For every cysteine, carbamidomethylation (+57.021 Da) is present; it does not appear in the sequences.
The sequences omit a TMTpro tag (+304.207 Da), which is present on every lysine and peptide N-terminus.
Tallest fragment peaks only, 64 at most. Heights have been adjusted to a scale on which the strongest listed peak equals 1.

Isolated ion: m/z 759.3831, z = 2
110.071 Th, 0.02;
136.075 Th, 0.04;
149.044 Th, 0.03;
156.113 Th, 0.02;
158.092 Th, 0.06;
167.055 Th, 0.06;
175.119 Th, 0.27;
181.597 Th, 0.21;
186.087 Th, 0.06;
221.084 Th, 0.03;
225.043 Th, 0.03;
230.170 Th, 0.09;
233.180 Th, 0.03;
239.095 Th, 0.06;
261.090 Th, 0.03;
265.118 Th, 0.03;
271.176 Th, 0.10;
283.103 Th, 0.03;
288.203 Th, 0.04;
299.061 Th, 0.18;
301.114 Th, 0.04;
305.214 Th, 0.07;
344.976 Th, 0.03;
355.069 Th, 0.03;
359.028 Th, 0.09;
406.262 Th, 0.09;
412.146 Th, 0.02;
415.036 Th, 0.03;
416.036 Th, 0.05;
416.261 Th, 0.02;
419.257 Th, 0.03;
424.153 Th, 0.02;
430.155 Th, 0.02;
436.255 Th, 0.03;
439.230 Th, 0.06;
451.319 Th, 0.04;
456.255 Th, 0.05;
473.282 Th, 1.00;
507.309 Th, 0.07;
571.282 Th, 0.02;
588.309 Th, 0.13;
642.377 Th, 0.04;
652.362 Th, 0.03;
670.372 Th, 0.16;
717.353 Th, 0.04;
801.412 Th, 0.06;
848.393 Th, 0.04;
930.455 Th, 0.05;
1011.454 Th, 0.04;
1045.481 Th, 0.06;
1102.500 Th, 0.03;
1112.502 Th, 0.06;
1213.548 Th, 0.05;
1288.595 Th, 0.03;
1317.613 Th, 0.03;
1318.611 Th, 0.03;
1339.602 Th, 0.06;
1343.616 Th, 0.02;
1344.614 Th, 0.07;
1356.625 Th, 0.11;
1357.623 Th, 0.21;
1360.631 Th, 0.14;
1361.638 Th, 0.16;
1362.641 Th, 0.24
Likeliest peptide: TTYMEDGQIR
Match confidence: 99%
Other possibilities: none
Mods: only the fixed ones; Explained intensity: 54%; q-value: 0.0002; Taxon: Mus musculus; Neutral mass: 1516.752 Da
Interpreted peaks:
mz,ion
175.119,y1
288.203,y2
416.261,y3
473.282,y4
588.309,y5
717.353,y6
848.393,y7
1011.454,y8
1112.502,y9
406.262,b1
507.309,b2
670.372,b3
801.412,b4
930.455,b5
1045.481,b6
1102.500,b7
158.092,y1-NH3
271.176,y2-NH3
456.255,y4-NH3
571.282,y5-NH3
652.362,b3-H2O
642.377,a3
186.087,GQ internal
261.090,ME internal
265.118,TY internal
301.114,DGQ internal
424.153,YME internal
430.155,EDGQ internal
136.075,imm. Y
305.214,cleaved tag

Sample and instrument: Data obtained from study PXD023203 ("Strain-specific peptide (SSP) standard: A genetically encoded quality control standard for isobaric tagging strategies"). The sample was prepared from Mus musculus. Recorded for this sample: material: liver; mixed channels: liver from 8 mouse strains (129S1/SvImJ, A/J, C57BL/6J, CAST/EiJ, NOD/ShiLtJ, NZO/HlLtJ, PWK/PhJ, WSB/EiJ). Protein digestion was performed with trypsin. Fragment spectra were generated by HCD and measured on Orbitrap Eclipse.